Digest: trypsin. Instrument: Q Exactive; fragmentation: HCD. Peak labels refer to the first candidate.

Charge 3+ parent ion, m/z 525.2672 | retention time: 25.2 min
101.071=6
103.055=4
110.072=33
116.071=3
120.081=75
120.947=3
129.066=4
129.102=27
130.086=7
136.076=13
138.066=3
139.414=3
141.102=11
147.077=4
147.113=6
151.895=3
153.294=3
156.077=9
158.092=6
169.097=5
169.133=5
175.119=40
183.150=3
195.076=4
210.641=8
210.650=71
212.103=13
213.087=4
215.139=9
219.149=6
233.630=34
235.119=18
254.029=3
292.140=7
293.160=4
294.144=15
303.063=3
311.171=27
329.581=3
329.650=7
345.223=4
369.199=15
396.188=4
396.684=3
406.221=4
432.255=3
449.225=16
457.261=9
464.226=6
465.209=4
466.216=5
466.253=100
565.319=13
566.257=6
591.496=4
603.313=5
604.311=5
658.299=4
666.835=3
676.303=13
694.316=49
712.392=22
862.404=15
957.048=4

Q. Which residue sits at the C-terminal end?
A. Arginine, R.

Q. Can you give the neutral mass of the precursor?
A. Neutral mass = 3 × (m/z − 1.00728) = 1572.780 Da.

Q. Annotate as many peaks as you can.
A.
  175.119 y1 +R
  369.199 y3 +GH
  466.253 y4 +P
  233.630 y4++
  565.319 y5 +V
  712.392 y6 +F
  465.209 b4
  566.257 b5 +T
  694.316 b6 +Q
  396.188 b7++ +P
  862.404 b8 +A
  158.092 y1-NH3
  449.225 y4-NH3
  213.087 b2-H2O
  676.303 b6-H2O
  141.102 int. PA-CO
  169.097 int. PA
  235.119 int. PH
  292.140 int. PGH
  464.226 int. PHTQ
  101.071 imm Q
  110.072 imm H
  120.081 imm F

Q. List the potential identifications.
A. [Acetyl]-STPHTQPAFVPGHR
Probability correct: 99%

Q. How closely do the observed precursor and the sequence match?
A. Compared with the calculated m/z (525.2672), the error amounts to 0.0 ppm.

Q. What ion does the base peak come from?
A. The signal at m/z 466.253 is annotated y4: the last 4 residues (PGHR), charge 1+.

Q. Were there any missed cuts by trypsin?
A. It has none.

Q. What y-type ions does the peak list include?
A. y1, y3, y4, y5 and y6.